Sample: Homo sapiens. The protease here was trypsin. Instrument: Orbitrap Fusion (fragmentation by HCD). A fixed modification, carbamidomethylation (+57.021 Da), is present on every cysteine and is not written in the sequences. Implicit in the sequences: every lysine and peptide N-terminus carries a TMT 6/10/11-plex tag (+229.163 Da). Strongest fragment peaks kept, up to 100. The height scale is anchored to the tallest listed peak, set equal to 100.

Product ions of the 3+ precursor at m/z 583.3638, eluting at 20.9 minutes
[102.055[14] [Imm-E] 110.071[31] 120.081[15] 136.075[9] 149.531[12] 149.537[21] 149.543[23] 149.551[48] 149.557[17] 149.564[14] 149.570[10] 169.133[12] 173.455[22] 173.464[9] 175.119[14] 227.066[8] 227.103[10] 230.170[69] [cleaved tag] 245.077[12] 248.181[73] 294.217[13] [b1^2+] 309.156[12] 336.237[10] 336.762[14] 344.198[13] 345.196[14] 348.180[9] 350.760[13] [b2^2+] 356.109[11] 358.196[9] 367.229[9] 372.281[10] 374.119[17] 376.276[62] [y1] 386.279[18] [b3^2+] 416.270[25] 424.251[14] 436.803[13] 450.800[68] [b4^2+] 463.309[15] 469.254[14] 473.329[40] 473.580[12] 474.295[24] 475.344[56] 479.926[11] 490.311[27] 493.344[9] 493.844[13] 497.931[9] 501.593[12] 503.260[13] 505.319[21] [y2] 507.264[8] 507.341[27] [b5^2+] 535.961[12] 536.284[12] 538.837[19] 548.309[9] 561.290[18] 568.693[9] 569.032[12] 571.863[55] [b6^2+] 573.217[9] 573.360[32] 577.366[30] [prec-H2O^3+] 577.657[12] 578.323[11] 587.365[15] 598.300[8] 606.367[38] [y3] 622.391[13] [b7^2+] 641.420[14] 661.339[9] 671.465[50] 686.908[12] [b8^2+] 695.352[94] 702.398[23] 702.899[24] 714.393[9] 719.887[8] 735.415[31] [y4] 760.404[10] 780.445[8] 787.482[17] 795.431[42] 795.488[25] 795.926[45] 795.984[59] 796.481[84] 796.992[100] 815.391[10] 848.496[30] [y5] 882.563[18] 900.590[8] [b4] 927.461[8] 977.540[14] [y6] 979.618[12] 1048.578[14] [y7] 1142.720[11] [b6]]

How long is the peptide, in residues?
Residue count: 9.

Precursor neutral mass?
With 1.00728 as the proton mass, (m/z − 1.00728) × 3 = 1747.070 Da.

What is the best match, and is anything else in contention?
1. KIAELETEK [very strong, 99%]

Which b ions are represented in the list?
b1, b2, b3, b4, b5, b6, b7 and b8.

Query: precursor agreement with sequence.
The calculated value is m/z 583.3639, and the resulting error is -0.2 ppm.